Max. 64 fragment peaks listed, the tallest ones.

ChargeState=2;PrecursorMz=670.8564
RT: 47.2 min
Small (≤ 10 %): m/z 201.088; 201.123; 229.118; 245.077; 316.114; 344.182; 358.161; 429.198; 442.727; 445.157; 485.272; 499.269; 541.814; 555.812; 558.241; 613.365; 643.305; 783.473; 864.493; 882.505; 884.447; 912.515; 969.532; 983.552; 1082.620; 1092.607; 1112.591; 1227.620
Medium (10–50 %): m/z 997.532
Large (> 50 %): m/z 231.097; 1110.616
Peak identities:
- y(2) +PD, 231.097
- y(3) +L, 344.182
- y(5) +RL, 613.365
- y(7) +LG, 783.473
- y(8) +E, 912.515
- y(9) +A, 983.552
- y(10) +E, 1112.591
- y(11) +D, 1227.620
- b(2) +LD, 229.118
- b(3) +E, 358.161
- b(4) +A, 429.198
- b(5) +E, 558.241
- b(8) +LGR, 884.447
- b(8)++, 442.727
- b(9) +L, 997.532
- b(9)++, 499.269
- b(10) +L, 1110.616
- b(10)++, 555.812
- b(10)-H2O, 1092.607
- a(2), 201.123
- a(9), 969.532
- a(10), 1082.620
- EA internal, 201.088
- DE internal, 245.077
- DEA internal, 316.114
- DEAE internal, 445.157
Top candidate: LDEAELGRLLPD - 99%
Modifications: none
Molecular formula: C58H97N15O21
Precursor error: -0.1 ppm
Explained intensity: 94%
Bond coverage: 9 of 11
Precursor neutral mass: 1339.698 Da
Order not shown by the fragments: L6-G7, P11-D12

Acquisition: Recorded for this sample: run type: standard. Ion dissociation was performed by HCD. Origin: chemical peptide synthesis.